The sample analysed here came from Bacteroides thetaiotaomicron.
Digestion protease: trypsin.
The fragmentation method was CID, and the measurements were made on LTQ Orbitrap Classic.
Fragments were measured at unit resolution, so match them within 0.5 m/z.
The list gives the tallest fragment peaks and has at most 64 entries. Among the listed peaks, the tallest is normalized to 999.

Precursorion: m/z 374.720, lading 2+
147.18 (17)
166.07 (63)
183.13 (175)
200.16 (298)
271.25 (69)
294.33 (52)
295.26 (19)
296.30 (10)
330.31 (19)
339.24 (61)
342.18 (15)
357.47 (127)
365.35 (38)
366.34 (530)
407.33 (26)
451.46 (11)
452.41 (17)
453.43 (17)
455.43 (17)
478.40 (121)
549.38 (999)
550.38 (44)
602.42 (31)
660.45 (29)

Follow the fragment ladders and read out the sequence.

With m/z 374.720 and charge 2+, the precursor has a neutral mass of 747.425 Da.

y series read C-terminus first; origin at water plus a proton (19.018):
y1 147.18: +128.16 = K/Q
y2 294.33: +147.15 = F
y3 407.33: +113.00 = L/I
y4 478.40: +71.07 = A
y5 549.38: +70.98 = A
Gap from the last y ion to MH+: 199.05 = a gap, perhaps A + K/Q

b ladder as read from the N-terminus, with a proton (1.007) as the base:
b2 200.16: +199.15 = a gap, perhaps A + K/Q
b3 271.25: +71.09 = A
b(n) 602.42: +331.17 = residues not identified by this step
Going from the last b ion to the whole peptide (MH+ minus water): 128.00 = K/Q

So far the sequence reads <gap 199.15>AALF(K/Q), with masses in place of the unread parts. L stands for leucine or isoleucine, which have the same mass.

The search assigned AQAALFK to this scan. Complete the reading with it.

The gap of 199.15 is AQ, calculated 199.096.
Its calculated mass is 747.428 Da, and the precursor gives 747.425.

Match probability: 99%
Peak assignments:
147.18 → y1+
183.13 → b2-NH3+
200.16 → b2+
271.25 → b3+
294.33 → y2+
339.24 → y6++
407.33 → y3+
478.40 → y4+
549.38 → y5+
550.38 → y5+ M+1
602.42 → b6+
660.45 → y6-NH3+